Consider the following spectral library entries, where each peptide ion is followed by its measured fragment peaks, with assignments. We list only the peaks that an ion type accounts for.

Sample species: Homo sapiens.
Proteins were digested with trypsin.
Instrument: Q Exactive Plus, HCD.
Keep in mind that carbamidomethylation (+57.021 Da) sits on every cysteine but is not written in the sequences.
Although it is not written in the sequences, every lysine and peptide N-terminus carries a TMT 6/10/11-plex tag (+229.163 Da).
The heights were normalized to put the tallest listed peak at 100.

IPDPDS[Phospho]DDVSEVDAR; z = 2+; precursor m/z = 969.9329
230.1694 [100] <tag ion>
246.1552 [75] <y2+>
343.2526 [56] <b1+>
315.2581 [55] <a1+>
555.3317 [46] <b3+>
1286.5435 [28] <y12-H3PO4+>
775.3911 [15] <y7+>
175.1184 [14] <y1+>
890.4185 [10] <y8+>
460.2493 [8] <y4+>
1074.4646 [7] <y10-H3PO4+>
213.0862 [7] <internal PD>
676.3224 [5] <y6+>
158.0919 [5] <y1-NH3+>
229.1288 [5] <y2-NH3+>
361.1810 [4] <y3+>
767.4102 [3] <b5+>
1498.6227 [3] <y14-H3PO4+>
217.0813 [3] <internal SE>
185.0915 [3] <internal PD-CO>
1006.4478 [3] <y9+ M+1>
199.0706 [2] <internal SE-H2O>
1005.4363 [2] <y9+>
344.1549 [2] <y3-NH3+>
How sure: 99%

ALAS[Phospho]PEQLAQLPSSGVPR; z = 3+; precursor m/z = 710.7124
699.3754 [100] <y7+>
554.3475 [34] <b4-H3PO4+>
780.4420 [22] <b6-H3PO4+>
230.1694 [22] <tag ion>
812.4593 [21] <y8+>
1011.5535 [19] <y10+>
940.5174 [19] <y9+>
908.5008 [19] <b7-H3PO4+>
414.2896 [18] <b2+>
272.1707 [17] <y2+>
255.1441 [15] <y2-NH3+>
175.1184 [15] <y1+>
1006.4762 [15] <b7+>
878.4182 [13] <b6+>
515.2920 [10] <y5+>
1124.6353 [9] <y11+>
200.1022 [9] <internal AQ>
485.3269 [9] <b3+>
428.2125 [8] <internal PSSGV>
313.1857 [8] <internal QLA>
602.3235 [7] <y6+>
301.2061 [7] <b1+>
428.2597 [7] <y4+>
214.1542 [6] <internal QL-CO>
242.1489 [6] <internal QL>
197.1279 [6] <internal VP>
350.1909 [6] <y7++>
1021.5799 [6] <b8-H3PO4+>
329.1442 [6] <internal PSSG>
185.0915 [5] <internal PS>
1092.6205 [5] <b9-H3PO4+>
167.0809 [5] <internal PS-H2O>
157.0966 [4] <internal GV>
157.1330 [4] <internal LA-CO>
923.4934 [4] <y9-NH3+>
185.1278 [4] <internal LA>
386.2946 [4] <a2+>
227.1016 [3] <internal PE>
681.3651 [3] <y7-H2O+>
652.3250 [3] <b4+>
How sure: 99%

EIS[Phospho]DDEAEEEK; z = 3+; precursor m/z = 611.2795
376.2735 [100] <y1+>
771.3689 [98] <b5-H3PO4+>
505.3160 [74] <y2+>
230.1693 [73] <tag ion>
634.3583 [63] <y3+>
900.4108 [58] <b6-H3PO4+>
656.3421 [37] <b4-H3PO4+>
763.4003 [30] <y4+>
359.2105 [29] <b1+>
487.3058 [21] <y2-H2O+>
869.3459 [21] <b5+>
616.3477 [20] <y3-H2O+>
201.0862 [20] <internal EA>
241.0808 [20] <internal EE-H2O>
971.4472 [18] <b7-H3PO4+>
998.3873 [18] <b6+>
745.3901 [16] <y4-H2O+>
472.2948 [14] <b2+>
173.0908 [13] <internal EA-CO>
245.0757 [13] <internal DE>
834.4376 [9] <y5+>
244.1563 [8] <y2-H2O++>
541.3155 [7] <b3-H3PO4+>
259.0913 [7] <internal EE>
227.0652 [7] <internal DE-H2O>
331.2160 [6] <a1+>
1100.4917 [6] <b8-H3PO4+>
How sure: 99%

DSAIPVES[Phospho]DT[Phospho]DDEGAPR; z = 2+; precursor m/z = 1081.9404
503.2640 [100] <b3+>
616.3476 [99] <b4+>
529.2706 [41] <y5+>
588.3528 [27] <a4+>
644.2966 [27] <y6+>
400.2284 [24] <y4+>
432.2270 [20] <b2+>
475.2693 [20] <a3+>
255.1441 [19] <y2-NH3+>
345.1950 [17] <b1+>
272.1705 [16] <y2+>
842.3596 [16] <y8-H3PO4+>
759.3232 [12] <y7+>
812.4679 [10] <b6+>
511.2601 [9] <y5-H2O+>
230.1693 [9] <tag ion>
1449.5466 [8] <y13-H3PO4+>
957.3859 [7] <y9-H3PO4+>
941.5091 [7] <b7+>
175.1183 [6] <y1+>
1032.9463 [6] <parent-H3PO4++>
485.2537 [6] <b3-H2O+>
713.3998 [5] <b5+>
598.3366 [5] <b4-H2O+>
404.2324 [5] <a2+>
1125.5583 [5] <b9-H3PO4+>
343.2065 [3] <y3+>
784.4720 [3] <a6+>
1124.3820 [3] <y10-H3PO4+>
1010.5306 [2] <b8-H3PO4+>
How sure: 99%